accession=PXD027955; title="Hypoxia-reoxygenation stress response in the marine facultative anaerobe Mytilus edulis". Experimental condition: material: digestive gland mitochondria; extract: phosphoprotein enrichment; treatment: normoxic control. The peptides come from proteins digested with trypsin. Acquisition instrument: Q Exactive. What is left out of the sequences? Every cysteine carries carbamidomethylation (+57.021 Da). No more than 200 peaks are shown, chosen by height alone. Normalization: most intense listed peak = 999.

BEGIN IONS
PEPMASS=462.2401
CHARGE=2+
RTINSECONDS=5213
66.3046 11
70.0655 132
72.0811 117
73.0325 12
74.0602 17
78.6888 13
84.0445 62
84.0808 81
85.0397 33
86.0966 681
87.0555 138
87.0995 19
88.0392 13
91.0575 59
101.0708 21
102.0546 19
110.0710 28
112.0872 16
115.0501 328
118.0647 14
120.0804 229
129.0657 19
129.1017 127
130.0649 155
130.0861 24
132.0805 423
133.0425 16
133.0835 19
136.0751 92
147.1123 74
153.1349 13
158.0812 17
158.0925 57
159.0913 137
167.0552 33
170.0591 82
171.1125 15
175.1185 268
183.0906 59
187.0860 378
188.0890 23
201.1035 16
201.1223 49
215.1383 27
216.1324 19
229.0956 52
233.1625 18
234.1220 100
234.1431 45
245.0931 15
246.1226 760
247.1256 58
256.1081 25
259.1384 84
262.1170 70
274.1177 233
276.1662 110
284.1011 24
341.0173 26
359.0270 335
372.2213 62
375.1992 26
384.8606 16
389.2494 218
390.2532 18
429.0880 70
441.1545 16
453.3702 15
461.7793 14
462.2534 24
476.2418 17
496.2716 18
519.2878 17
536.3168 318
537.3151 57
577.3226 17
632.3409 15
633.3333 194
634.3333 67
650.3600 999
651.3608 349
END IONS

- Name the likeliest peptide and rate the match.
  1. SWNFLTR 0.99

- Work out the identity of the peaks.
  [(175.1185, "y1"), (276.1662, "y2"), (389.2494, "y3"), (536.3168, "y4"), (650.3600, "y5"), (274.1177, "b2"), (158.0925, "y1-NH3"), (259.1384, "y2-NH3"), (372.2213, "y3-NH3"), (519.2878, "y4-NH3"), (633.3333, "y5-NH3"), (256.1081, "b2-H2O"), (246.1226, "a2"), (215.1383, "int(LT)"), (234.1220, "int(NF-CO)"), (262.1170, "int(NF)"), (375.1992, "int(NFL)"), (74.0602, "T immonium"), (86.0966, "L/I immonium"), (87.0555, "N immonium"), (112.0872, "R-NH3 immonium"), (120.0804, "F immonium"), (159.0913, "W immonium"), (87.0995, "L/I immonium 13C"), (247.1256, "a2 13C"), (390.2532, "y3 13C"), (537.3151, "y4 13C"), (634.3333, "y5-NH3 13C"), (651.3608, "y5 13C")]

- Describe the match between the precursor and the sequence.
  Taking 462.2403 as the calculated m/z, the error equals -0.5 ppm.

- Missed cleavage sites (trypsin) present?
  The peptide contains none.